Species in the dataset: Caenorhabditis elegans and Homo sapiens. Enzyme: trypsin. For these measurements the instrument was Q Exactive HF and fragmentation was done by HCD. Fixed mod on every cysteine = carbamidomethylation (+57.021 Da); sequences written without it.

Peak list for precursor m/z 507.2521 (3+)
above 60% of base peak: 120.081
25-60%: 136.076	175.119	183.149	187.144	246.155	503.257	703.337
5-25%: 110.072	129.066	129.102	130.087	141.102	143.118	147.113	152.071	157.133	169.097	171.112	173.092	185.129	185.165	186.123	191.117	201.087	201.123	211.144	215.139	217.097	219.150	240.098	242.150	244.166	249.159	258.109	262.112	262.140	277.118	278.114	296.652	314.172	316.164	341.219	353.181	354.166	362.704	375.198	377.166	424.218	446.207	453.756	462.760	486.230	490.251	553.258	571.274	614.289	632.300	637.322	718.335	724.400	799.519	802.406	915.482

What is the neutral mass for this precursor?
The expression (m/z − 1.00728) × 3 evaluates to 1518.734 Da.

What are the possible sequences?
1) EQLAEFVAEQEAR - 99%

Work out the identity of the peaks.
{"120.081": "immonium F", "143.118": "int. VA-CO", "157.133": "int. LA-CO", "171.112": "int. VA", "173.092": "int. AE-CO", "175.119": "y1", "185.129": "int. LA", "201.087": "int. AE", "240.098": "b2-H2O", "242.150": "int. QL", "246.155": "y2", "258.109": "b2", "277.118": "int. EF", "314.172": "int. LAE", "353.181": "b3-H2O", "354.166": "b3-NH3", "375.198": "y3", "424.218": "b4-H2O", "486.230": "y4-NH3", "503.257": "y4", "553.258": "b5-H2O", "571.274": "b5", "614.289": "y5-H2O", "632.300": "y5", "703.337": "y6", "718.335": "b6", "802.406": "y7"}

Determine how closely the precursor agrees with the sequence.
We calculate m/z 507.2511, so the error is +2.0 ppm.